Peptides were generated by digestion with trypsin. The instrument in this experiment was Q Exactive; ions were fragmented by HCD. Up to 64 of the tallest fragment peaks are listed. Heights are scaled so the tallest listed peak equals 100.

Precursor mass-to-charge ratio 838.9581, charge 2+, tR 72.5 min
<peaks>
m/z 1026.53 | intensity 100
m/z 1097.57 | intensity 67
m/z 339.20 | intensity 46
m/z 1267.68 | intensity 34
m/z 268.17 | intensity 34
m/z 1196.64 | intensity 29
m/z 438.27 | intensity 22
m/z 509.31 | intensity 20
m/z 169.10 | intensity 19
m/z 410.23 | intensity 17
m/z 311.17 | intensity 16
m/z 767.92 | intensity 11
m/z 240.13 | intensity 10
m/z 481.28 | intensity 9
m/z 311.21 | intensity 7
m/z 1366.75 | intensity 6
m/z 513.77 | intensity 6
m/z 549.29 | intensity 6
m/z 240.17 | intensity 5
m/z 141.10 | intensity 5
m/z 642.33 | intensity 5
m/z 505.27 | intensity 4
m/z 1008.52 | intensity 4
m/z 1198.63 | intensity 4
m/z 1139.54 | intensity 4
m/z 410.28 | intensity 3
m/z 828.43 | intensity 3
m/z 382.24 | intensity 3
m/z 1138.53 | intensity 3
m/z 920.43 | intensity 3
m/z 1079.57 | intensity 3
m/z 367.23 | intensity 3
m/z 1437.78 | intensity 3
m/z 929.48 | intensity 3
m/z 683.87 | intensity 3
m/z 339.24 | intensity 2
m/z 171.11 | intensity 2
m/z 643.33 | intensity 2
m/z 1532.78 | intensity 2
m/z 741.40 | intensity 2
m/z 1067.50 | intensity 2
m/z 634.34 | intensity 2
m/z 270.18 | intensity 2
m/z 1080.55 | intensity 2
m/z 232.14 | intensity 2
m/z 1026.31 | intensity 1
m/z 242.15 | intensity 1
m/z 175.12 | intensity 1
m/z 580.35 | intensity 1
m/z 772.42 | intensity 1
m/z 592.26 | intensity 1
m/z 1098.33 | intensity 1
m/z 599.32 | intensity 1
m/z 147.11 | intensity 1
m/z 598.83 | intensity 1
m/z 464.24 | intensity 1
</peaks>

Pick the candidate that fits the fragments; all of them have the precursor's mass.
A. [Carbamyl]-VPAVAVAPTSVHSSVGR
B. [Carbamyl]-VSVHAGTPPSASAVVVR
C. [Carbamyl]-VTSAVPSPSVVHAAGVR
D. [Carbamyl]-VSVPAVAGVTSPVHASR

[Carbamyl]-VPAVAVAPTSVHSSVGR, candidate A. b and y ions that find a matching peak: 23 for A, 2 for B, 2 for C and 2 for D.

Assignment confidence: 0.85
Annotated peaks:
141.10  internal PA-CO
169.10  internal PA
171.11  internal AV
175.12  y1
232.14  y2
240.13  b2
242.15  internal AVA
268.17  internal PAV
270.18  internal VAV
311.17  b3
339.20  internal PAVA
438.27  internal PAVAV
481.28  b5
505.27  y5
509.31  internal PAVAVA
513.77  y10 2+
549.29  y11 2+
580.35  b6
598.83  y12 2+
634.34  y13 2+
642.33  y6
683.87  y14 2+
741.40  y7
767.92  y16 2+
828.43  y8
929.48  y9
1008.52  y10-H2O
1026.53  y10
1079.57  y11-H2O
1097.57  y11
1196.64  y12
1267.68  y13
1366.75  y14
1437.78  y15